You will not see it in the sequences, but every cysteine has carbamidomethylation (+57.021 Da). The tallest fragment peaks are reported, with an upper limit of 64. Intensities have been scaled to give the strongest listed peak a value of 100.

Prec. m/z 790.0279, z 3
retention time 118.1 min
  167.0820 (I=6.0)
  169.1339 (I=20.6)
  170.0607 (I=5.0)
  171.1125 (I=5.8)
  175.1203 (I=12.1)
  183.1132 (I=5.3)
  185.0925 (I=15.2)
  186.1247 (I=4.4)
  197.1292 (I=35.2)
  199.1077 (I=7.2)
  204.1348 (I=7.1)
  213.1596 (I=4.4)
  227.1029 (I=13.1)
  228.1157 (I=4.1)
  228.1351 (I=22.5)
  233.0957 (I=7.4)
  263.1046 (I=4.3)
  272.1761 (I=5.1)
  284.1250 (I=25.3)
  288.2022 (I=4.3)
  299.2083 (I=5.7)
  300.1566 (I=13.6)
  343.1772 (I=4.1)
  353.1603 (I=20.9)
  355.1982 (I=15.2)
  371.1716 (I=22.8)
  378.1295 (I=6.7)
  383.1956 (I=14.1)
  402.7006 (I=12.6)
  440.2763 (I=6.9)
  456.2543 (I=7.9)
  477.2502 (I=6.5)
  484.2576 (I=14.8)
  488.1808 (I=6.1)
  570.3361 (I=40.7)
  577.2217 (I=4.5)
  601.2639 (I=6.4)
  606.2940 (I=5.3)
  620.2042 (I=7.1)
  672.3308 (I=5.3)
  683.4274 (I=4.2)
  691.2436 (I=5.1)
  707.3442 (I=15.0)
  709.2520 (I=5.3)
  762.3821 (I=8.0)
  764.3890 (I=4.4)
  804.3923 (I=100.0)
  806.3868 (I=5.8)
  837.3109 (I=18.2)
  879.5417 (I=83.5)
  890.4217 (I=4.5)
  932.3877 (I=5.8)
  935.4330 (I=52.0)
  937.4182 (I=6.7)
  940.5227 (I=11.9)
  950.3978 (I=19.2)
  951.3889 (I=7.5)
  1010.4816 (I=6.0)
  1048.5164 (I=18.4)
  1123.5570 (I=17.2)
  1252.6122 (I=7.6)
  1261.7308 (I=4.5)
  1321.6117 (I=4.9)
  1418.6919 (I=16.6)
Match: EMFDDAQIPSWIMPTECIGK
Certainty: almost certain
Alternatives: none
Chemical formula: C104H158N24O33S3
Calculated monoisotopic mass: 2367.0585 Da
Error: +1.4 ppm
Matched intensity: 45%
Bonds covered: 10 of 19
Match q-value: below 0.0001
Source protein: Periplasmic binding protein (Pden_1362, A1B1R9)
Residues: 124-143
Species: Paracoccus denitrificans
Measured neutral mass: 2367.062 Da
Order not fixed by the main ion series: E1-A6, P9-W11, C17-I18, G19-K20
Assigned peaks: y2-H2O (186.1247) | y2 (204.1348) | a2 (233.0957) | y3-H2O (299.2083) | int PSW-H2O (353.1603) | int PSW (371.1716) | int FDD (378.1295) | y7²⁺ (402.7006) | y4 (477.2502) | int IPSW (484.2576) | int PTEC (488.1808) | int PTECI (601.2639) | y5 (606.2940) | b5-H2O (620.2042) | b6-H2O (691.2436) | y6 (707.3442) | b6 (709.2520) | y7 (804.3923) | b7 (837.3109) | b8-H2O (932.3877) | y8 (935.4330) | b8 (950.3978) | y9 (1048.5164) | y12 (1418.6919)
Another precursor seems to contribute: QFEGLDTVLTPEGVPVIPGVAAR, 3+, precursor 789.10. Ions: y1 (175.1203) | y6 (570.3361) | y9 (879.5417) | b8 (890.4217) | y13 (1261.7308)

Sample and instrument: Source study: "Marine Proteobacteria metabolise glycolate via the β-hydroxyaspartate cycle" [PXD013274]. Organism: Paracoccus denitrificans PD1222. The sample was digested using trypsin. Instrument of acquisition: Q Exactive.